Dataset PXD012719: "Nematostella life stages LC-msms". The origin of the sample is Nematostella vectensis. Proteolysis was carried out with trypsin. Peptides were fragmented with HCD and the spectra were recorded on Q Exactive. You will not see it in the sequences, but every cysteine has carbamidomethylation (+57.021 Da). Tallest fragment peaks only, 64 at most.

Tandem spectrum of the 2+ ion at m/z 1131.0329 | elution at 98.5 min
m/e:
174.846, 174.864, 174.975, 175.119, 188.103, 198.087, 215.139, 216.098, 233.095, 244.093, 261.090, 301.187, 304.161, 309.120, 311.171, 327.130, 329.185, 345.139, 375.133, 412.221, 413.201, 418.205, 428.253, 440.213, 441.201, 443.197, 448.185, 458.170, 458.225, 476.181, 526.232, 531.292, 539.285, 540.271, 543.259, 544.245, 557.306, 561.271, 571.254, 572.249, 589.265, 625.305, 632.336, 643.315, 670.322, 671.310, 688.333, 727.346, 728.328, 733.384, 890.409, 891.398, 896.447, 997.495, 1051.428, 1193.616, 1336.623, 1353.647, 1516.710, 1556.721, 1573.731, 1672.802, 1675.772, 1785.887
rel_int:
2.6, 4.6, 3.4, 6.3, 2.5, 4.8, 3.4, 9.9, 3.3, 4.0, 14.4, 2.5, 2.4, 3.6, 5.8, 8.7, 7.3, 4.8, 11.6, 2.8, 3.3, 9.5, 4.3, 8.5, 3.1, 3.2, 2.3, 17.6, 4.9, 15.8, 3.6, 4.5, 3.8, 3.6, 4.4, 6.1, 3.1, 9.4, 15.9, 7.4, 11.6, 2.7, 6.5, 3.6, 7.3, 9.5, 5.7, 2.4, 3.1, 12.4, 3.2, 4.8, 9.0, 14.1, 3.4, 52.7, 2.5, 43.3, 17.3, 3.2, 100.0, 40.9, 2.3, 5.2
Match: MENTLVGYCPVTYTTLNER - 99%
Molecular formula: C97H153N25O33S2 | Precursor mass error: +0.4 ppm | Bonds covered: 16 of 18 | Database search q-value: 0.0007 | From protein: Vitellogenin (NEMVEDRAFT_v1g205229, A7S177) | Position in protein: 227-245 | Organism: Nematostella vectensis | Peptide ends: one end was not made by the enzyme | Order not shown by the fragments: M1-E2, P10-V11
Peak annotations:
y1 175.119
int(NT-CO) 188.103
int(NT-H2O) 198.087
int(TL) 215.139
int(NT) 216.098
a2 233.095
int(EN) 244.093
b2 261.090
y2 304.161
int(NTL-H2O) 311.171
int(ENT-H2O) 327.130
int(NTL) 329.185
int(ENT) 345.139
b3 375.133
y3 418.205
int(NTLV) 428.253
a4 448.185
b4-H2O 458.170
int(ENTL) 458.225
b4 476.181
y4 531.292
y9-NH3(2+) 540.271
a5 561.271
b5-H2O 571.254
b5 589.265
y5 632.336
b6-H2O 670.322
b6-NH3 671.310
b6 688.333
b7-H2O 727.346
b7-NH3 728.328
y6 733.384
b8-H2O 890.409
b8-NH3 891.398
y7 896.447
y8 997.495
b9-NH3 1051.428
y10 1193.616
y11-NH3 1336.623
y11 1353.647
y12 1516.710
y13 1573.731
y14 1672.802
y15 1785.887